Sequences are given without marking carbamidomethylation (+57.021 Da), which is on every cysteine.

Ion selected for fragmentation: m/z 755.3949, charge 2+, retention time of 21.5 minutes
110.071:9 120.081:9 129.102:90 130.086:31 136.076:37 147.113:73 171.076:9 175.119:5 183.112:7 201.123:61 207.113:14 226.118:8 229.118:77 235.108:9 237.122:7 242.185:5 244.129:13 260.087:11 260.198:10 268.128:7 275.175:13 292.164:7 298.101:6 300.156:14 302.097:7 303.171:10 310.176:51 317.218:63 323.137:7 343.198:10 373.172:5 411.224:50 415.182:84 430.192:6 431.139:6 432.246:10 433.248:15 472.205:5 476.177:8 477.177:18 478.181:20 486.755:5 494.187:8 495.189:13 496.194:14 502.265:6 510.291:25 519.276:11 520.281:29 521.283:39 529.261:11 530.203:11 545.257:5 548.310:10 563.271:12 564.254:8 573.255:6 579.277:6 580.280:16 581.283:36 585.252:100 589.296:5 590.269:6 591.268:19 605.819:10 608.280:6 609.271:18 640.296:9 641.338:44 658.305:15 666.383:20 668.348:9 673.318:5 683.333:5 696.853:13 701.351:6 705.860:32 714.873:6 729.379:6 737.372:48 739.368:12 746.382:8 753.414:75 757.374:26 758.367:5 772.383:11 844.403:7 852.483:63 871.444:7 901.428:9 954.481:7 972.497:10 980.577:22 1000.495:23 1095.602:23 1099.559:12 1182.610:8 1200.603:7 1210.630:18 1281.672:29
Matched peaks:
147.113: y1+
310.176: y2+
411.224: y3+
510.291: y4+
666.383: y6+
753.414: y7+
852.483: y8+
980.577: y9+
1095.602: y10+
548.310: y10++
1210.630: y11+
605.819: y11++
1281.672: y12+
641.338: y12++
705.860: y13++
229.118: b2+
300.156: b3+
415.182: b4+
658.305: b6+
757.374: b7+
844.403: b8+
901.428: b9+
1000.495: b10+
1099.559: b11+
1200.603: b12+
129.102: y1-H2O+
130.086: y1-NH3+
292.164: y2-H2O+
696.853: y13-H2O++
640.296: b6-H2O+
739.368: b7-H2O+
1182.610: b12-H2O+
201.123: a2+
729.379: a7+
972.497: a10+
746.382: precursor-H2O++
244.129: internal-DK
302.097: internal-ADD
343.198: internal-DKV
430.192: internal-ADDK
431.139: internal-EADD
136.076: immonium Y
Proposed sequence: VEADDKVSGVVTYK, 0.99
Mods: none; Chemical formula: C66H108N16O24; Monoisotopic mass: 1508.7722 Da; Error: +2.0 ppm; Matched intensity: 59%; Bond coverage: 13 of 13; Neutral mass: 1508.775 Da; Residues the ladder does not order: none

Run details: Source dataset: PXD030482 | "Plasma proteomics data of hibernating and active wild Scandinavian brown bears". In terms of species, the sample is from Ursus arctos arctos. Conditions of this sample: material: blood plasma (EDTA); extract: 50K MWCO filter permeate. Proteolysis was carried out with trypsin. Acquisition: HCD on Q Exactive HF.